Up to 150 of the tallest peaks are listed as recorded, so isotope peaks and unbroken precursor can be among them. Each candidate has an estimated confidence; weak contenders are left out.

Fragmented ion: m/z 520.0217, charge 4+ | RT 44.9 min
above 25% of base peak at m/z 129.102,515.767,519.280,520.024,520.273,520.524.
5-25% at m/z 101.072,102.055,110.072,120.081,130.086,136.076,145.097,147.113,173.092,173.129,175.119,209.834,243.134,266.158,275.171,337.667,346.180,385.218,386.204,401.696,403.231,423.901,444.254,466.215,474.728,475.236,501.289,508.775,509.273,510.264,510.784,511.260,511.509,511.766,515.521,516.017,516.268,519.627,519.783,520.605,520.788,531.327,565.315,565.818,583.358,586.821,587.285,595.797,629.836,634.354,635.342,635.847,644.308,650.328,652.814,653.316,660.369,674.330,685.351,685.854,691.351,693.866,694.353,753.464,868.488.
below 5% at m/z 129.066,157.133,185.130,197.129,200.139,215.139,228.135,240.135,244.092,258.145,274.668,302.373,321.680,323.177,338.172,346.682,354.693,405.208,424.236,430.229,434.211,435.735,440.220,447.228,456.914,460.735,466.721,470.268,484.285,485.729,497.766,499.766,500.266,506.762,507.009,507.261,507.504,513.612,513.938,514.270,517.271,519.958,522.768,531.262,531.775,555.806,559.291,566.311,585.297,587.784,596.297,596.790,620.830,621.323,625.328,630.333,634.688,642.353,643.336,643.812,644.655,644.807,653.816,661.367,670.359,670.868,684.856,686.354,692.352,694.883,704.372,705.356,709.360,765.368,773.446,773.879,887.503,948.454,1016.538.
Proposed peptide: KRQYDQEIENLEKQQK
Probability: 99%
Mods: none
Calculated mass: 2076.0600 Da
Error: -1.1 ppm
Explained intensity: 65%
Backbone bonds with an ion: 12 of 15
From protein: STE20-like serine/threonine-protein kinase (SLK, Q9H2G2)
Taxon: Homo sapiens
Neutral mass: 2076.058 Da
Order not shown by the fragments: R2-D5
Peak annotations:
101.072 → immonium Q
102.055 → immonium E
129.102 → y1-H2O+
130.086 → y1-NH3+
136.076 → immonium Y
147.113 → y1+
200.139 → NL-CO internal
215.139 → EI-CO internal
228.135 → NL internal
243.134 → EI internal
244.092 → DQ internal
258.145 → y2-NH3+
275.171 → y2+
321.680 → y5-H2O++
337.667 → b5-NH3++
338.172 → b5-NH3++ isotope
346.180 → b5++
346.682 → b5++ isotope
385.218 → y3-H2O+
386.204 → y3-NH3+
401.696 → b6-NH3++
403.231 → y3+
435.735 → y7-NH3++
444.254 → y7++
466.215 → b7-NH3++
466.721 → b7-NH3++ isotope
474.728 → b7++
499.766 → y8-H2O++
500.266 → y8-NH3++
508.775 → y8++
509.273 → y8++ isotope
515.521 → parent-H2O++++
515.767 → parent-NH3++++
516.017 → parent-NH3++++ isotope
516.268 → parent-NH3++++ 2nd isotope
520.024 → parent++++
520.273 → parent++++ isotope
520.524 → parent++++ 2nd isotope
522.768 → b8-NH3++
531.327 → y4+
559.291 → b4-NH3+
565.315 → y9++
565.818 → y9++ isotope
587.285 → b9-NH3++
587.784 → b9-NH3++ isotope
595.797 → b9++
596.297 → b9++ isotope
620.830 → y10-H2O++
621.323 → y10-NH3++
629.836 → y10++
630.333 → y10++ isotope
642.353 → y5-H2O+
643.336 → y5-NH3+
643.812 → b10-H2O++
644.308 → b10-NH3++
644.807 → b10-NH3++ isotope
650.328 → y15+++
652.814 → b10++
653.316 → b10++ isotope
653.816 → b10++ 2nd isotope
660.369 → y5+
661.367 → y5+ isotope
674.330 → b5-NH3+
684.856 → y11-H2O++
685.351 → y11-NH3++
685.854 → y11-NH3++ isotope
686.354 → y11-NH3++ 2nd isotope
691.351 → b5+
692.352 → b5+ isotope
693.866 → y11++
709.360 → b11++
765.368 → b12-NH3++
773.446 → y6+
773.879 → b12++
887.503 → y7+
948.454 → b7+
1016.538 → y8+

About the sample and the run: Sample source (organism): Homo sapiens. Recorded for this sample: material: cultured breast cancer cells. Peptides were produced with trypsin as the protease. Fragmentation = HCD.